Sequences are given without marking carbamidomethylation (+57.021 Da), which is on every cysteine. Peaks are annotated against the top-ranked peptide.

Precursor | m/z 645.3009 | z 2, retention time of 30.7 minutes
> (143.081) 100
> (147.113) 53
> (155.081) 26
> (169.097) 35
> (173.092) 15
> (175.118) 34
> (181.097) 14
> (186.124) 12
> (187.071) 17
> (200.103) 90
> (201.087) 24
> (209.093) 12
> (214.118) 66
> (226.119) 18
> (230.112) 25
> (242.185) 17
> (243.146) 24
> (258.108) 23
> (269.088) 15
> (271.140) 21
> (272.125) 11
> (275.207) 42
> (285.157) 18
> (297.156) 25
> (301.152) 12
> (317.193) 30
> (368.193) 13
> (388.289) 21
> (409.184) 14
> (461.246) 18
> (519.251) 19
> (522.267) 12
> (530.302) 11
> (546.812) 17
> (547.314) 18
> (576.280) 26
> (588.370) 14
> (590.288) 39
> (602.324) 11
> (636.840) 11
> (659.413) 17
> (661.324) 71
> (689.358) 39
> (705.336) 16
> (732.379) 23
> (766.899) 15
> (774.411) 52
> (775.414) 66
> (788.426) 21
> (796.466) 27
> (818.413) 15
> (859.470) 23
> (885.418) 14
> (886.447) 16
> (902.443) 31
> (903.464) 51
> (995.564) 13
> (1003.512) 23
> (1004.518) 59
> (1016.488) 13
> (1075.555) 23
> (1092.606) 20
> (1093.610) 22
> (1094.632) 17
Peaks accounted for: y_1 at 175.118, y_4 at 461.246, y_5 at 576.280, y_6 at 689.358, y_7 at 788.426, y_8 at 859.470
Putative IDs:
* EDGEAVIDTQGR (prob. 90%)
PTMs: none
Error: -1.8 ppm
Explained intensity: 9%
Cleavages seen: 6 of 11
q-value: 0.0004
Taxon: Cupriavidus metallidurans
Residues the ladder does not order: E1-E4, T9-G11
Another precursor seems to contribute: AAAATQLAASDAAR, 2+, precursor 644.34. Ions: b_2 at 143.081, b_3 at 214.118, b_4 at 285.157, y_3 at 317.193, y_5 at 519.251, y_6 at 590.288, y_7 at 661.324, y_8 at 774.411, y_10 at 1003.512

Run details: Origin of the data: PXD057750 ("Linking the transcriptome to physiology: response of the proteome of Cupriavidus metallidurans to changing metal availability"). Sample source (organism): Cupriavidus metallidurans CH34. Recorded for this sample: medium: Tris-buffered mineral salt medium with sodium gluconate. The enzyme used for digestion was trypsin. Spectra were recorded on Orbitrap Exploris 480 using HCD fragmentation.